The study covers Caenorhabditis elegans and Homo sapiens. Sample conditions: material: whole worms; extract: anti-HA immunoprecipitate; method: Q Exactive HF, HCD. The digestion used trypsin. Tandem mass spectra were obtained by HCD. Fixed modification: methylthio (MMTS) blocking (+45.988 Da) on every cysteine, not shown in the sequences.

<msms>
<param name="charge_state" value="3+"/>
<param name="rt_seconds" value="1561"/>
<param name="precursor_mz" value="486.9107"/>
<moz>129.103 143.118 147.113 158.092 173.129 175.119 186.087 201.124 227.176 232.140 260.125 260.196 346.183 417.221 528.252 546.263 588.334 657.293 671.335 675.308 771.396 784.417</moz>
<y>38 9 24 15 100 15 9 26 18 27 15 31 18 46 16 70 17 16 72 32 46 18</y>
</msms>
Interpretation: KQAEVDLEEANGR - 99%
Modified residues: none
Elemental formula: C59H99N19O24
Bonds covered: 7 of 12
Protein: Paramyosin (unc-15, P10567)
Position in protein: 628-640
Taxon: Caenorhabditis elegans
Neutral mass: 1457.710 Da
Stretches of unproven order: K1-D6
Peak assignments: 671.335 [b6]; 546.263 [y5]; 417.221 [y4]; 675.308 [y6]; 232.140 [y2]; 784.417 [b7]; 346.183 [y3]; 657.293 [y6-H2O]; 528.252 [y5-H2O]; 158.092 [y1-NH3]; 175.119 [y1]; 186.087 [internal AN]